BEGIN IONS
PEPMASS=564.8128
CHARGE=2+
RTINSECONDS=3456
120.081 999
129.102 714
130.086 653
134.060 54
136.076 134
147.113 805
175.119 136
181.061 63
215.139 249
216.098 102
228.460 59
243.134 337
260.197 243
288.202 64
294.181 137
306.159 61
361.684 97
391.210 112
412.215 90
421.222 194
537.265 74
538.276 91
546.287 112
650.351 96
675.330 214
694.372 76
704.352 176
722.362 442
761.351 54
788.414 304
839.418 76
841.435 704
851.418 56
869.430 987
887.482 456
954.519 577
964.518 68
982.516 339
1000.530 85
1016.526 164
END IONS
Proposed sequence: FSRFPSFLK - almost certain, 99%
Error: -1.5 ppm | Matched intensity: 67% | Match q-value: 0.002 | Source protein: RNA-binding protein 42 (RBM42, Q9BTD8) | Order not shown by the fragments: F1-R3, P5-S6
Peak annotations: 147.113 is y1, 260.197 is y2, 391.210 is b3, 538.276 is b4, 722.362 is b6, 361.684 is b6 2+, 869.430 is b7, 982.516 is b8, 129.102 is y1-H2O, 130.086 is y1-NH3, 704.352 is b6-H2O, 851.418 is b7-H2O, 841.435 is a7, 954.519 is a8, 120.081 is imm. F

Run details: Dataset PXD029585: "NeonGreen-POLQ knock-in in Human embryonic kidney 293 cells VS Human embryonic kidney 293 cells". This one is from Homo sapiens. Experimental condition: strain: HEK-293T; material: nuclear extract; extract: mNeonGreen-Trap immunoprecipitation. Protease used: trypsin. Fragmentation by HCD; spectra measured on Orbitrap Exploris 480.